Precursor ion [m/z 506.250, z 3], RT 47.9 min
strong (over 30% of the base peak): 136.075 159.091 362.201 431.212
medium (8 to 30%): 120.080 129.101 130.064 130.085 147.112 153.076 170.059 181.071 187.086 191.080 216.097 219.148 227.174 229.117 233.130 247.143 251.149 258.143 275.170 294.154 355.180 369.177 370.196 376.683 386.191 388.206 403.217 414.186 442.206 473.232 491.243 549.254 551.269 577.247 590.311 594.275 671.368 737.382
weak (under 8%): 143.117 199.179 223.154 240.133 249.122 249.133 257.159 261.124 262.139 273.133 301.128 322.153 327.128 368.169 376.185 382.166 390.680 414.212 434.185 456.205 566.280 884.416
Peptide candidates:
1. (carb)-HLHYWFVESQK (99%)
Calculated monoisotopic mass: 1515.7259 Da | Explained intensity: 64% | Source protein: Lysosomal protective protein (CTSA, P10619) | Organism: Homo sapiens | Observed mass: 1515.728 Da | Residues the ladder does not order: none
Peak annotations: y1 147.11, y2 275.17, y3 362.20, y4 491.24, y5 590.31, y6 737.38, b1 181.07, b2 294.15, b3 431.21, b4 594.28, b5^2+ 390.68, y1-H2O 129.10, y1-NH3 130.09, y2-H2O 257.16, y2-NH3 258.14, y4-H2O 473.23, a1 153.08, a3 403.22, a4 566.28, internal SQ 216.10, internal FV-CO 219.15, internal LH-CO 223.15, internal VE 229.12, internal FV 247.14, internal LH 251.15, internal HY-CO 273.13, internal HY 301.13, internal FVE 376.19, internal LHY 414.21, Imm-F 120.08, Imm-Y 136.08, Imm-W 159.09

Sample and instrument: Sample origin: Homo sapiens. Sample conditions: clinical group: histologically normal; time: adult; material: monocytes; extract: basic reversed-phase peptide fractionation; method: basic reversed-phase fractionation, LTQ Orbitrap Elite; fraction: 18. Proteins were subjected to digestion with trypsin. Fragmentation was carried out by HCD.